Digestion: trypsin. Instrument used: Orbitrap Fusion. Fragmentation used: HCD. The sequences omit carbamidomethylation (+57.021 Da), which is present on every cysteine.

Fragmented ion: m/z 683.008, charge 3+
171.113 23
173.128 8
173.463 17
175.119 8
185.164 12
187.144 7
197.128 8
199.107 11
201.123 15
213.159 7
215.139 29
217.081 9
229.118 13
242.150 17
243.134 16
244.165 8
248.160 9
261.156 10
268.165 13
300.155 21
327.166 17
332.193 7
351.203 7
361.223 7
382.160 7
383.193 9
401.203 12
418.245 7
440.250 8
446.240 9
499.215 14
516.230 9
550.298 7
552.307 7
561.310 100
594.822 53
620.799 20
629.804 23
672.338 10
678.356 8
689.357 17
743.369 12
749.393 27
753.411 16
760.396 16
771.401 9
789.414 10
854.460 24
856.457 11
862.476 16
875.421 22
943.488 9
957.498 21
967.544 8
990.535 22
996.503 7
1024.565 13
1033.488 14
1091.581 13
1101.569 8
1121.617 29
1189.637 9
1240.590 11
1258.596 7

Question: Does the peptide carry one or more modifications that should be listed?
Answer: No, there is none to report.

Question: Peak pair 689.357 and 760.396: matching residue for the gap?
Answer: gap=71.039; residue=alanine (A); residue mass=71.037

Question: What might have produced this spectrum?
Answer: LGAFGLTEPGAGTDAQGQQTK
Reliability: almost certain

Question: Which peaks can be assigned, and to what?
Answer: b2+ = 171.11, b3+ = 242.15, y2+ = 248.16, internal GLTE = 401.20, a5+ = 418.25, b5+ = 446.24, internal PGAGTD = 499.22, y13-H2O++ = 620.80, y13++ = 629.80, y6+ = 689.36, y7-NH3+ = 743.37, y7+ = 760.40, b8-H2O+ = 771.40, b8+ = 789.41, y8+ = 875.42, b10+ = 943.49, y10+ = 1033.49, y13-H2O+ = 1240.59, y13+ = 1258.60

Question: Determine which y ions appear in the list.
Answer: y2, y6, y7, y8, y10 and y13.

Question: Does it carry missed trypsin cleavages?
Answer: Missed cleavages: none.

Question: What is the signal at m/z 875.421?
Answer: The m/z 875.421 peak is y8+, meaning the last 8 residues (DAQGQQTK), charge 1+.